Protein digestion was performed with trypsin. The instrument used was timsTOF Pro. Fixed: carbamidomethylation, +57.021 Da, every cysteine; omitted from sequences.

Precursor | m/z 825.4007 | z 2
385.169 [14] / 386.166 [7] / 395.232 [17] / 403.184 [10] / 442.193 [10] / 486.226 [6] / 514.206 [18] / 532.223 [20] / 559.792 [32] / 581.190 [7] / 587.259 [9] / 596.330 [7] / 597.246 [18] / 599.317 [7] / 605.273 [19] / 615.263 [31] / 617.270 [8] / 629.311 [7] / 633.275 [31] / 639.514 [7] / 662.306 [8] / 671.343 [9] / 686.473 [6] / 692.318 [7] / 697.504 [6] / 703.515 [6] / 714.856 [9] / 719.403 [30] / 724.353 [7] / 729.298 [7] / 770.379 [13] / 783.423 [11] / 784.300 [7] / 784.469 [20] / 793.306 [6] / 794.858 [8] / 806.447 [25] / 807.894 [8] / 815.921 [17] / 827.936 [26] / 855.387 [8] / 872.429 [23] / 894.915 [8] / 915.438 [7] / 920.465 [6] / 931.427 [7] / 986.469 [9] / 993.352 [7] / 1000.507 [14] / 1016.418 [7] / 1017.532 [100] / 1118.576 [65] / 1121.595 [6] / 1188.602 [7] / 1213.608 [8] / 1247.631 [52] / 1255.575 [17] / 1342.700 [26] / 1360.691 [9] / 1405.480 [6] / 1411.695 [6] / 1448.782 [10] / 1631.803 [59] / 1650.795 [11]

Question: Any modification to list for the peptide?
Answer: No, there is none to report.

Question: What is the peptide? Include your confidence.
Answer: DSSLETPNSPQVFTK
Chance of being right: 99%

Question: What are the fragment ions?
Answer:
m/z 1017.532: y9
m/z 1118.576: y10
m/z 1247.631: y11
m/z 559.792: y10(2+)
m/z 615.263: b6-18
m/z 633.275: b6
m/z 719.403: y6
m/z 1342.700: y12-18
m/z 806.447: y7
m/z 532.223: b5
m/z 605.273: a6
m/z 514.206: b5-18
m/z 1255.575: b12
m/z 395.232: y3
m/z 385.169: b4-18
m/z 1000.507: y9-17
m/z 403.184: b4
m/z 442.193: internal ETPN
m/z 1360.691: y12

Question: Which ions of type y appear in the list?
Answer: y3, y6, y7, y9, y10, y11 and y12.

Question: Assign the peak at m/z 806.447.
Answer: The ion observed at m/z 806.447 is y7. It represents the last 7 residues (SPQVFTK), charge 1+.